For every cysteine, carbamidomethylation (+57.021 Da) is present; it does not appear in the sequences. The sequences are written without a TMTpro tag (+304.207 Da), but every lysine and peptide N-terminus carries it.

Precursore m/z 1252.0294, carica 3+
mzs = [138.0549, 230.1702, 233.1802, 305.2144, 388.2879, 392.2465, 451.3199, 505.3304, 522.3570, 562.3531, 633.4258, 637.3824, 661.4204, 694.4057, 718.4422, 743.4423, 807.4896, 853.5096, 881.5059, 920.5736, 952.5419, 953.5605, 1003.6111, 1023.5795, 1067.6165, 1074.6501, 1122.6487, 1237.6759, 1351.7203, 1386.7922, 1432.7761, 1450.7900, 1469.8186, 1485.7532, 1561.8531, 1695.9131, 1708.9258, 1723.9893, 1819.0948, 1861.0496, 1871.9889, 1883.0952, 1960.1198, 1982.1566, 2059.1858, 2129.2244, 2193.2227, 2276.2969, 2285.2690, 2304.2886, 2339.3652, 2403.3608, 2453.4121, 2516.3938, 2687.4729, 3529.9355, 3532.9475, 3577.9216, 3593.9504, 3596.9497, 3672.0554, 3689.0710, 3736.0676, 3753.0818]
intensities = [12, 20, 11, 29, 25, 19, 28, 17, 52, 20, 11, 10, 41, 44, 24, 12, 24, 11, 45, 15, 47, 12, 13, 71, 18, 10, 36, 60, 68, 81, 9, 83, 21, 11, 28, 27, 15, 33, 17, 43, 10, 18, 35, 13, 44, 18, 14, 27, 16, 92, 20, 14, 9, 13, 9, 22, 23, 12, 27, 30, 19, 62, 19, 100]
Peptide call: SLGVGYAAVDNPIFYKPNTAM(ox)LLGDAK
ID confidence: almost certain, 99%
Molecular formula: C153[13C]21H276N34[15N]6O48S
Calculated mass: 3753.0633 Da
Share of listed intensity explained: 65%
Cleavages seen: 22 of 26
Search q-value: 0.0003
Protein match: proton-translocating NAD(P)(+) transhydrogenase (Nnt, A0A8I6A0P0)
Protein positions: 1099-1125
Taxon: Rattus norvegicus
Interpreted peaks:
  305.2144 tag ion
  392.2465 b1
  451.3199 y1
  505.3304 b2
  522.3570 y2
  562.3531 b3
  633.4258 a4
  637.3824 y3
  661.4204 b4
  694.4057 y4
  718.4422 b5
  743.4423 int(FYK)
  807.4896 y5
  853.5096 a6
  881.5059 b6
  920.5736 y6
  952.5419 b7
  1003.6111 y7-CH4SO
  1023.5795 b8
  1067.6165 y7
  1074.6501 y8-CH4SO
  1122.6487 b9
  1237.6759 b10
  1351.7203 b11
  1386.7922 y11-CH4SO
  1432.7761 y11-H2O
  1450.7900 y11
  1561.8531 b13
  1708.9258 b14
  1819.0948 y12-CH4SO
  1871.9889 b15
  1883.0952 y12
  1982.1566 y13-CH4SO
  2129.2244 y14-CH4SO
  2193.2227 y14
  2276.2969 a16
  2304.2886 b16
  2339.3652 y16-CH4SO
  2403.3608 y16
  2453.4121 y17-CH4SO
  2687.4729 b20

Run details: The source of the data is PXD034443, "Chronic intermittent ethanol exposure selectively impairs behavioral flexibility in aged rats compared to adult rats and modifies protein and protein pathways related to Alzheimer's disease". The origin of the sample is Rattus norvegicus. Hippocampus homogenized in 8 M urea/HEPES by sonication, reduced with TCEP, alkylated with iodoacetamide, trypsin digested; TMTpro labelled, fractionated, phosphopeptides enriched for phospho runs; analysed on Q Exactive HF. Sample conditions: material: hippocampus; time: aged (70 weeks old at start); tmt mix: ethanol gavage and water gavage rats; fraction: 15. The protease used was trypsin. Recorded on Q Exactive HF.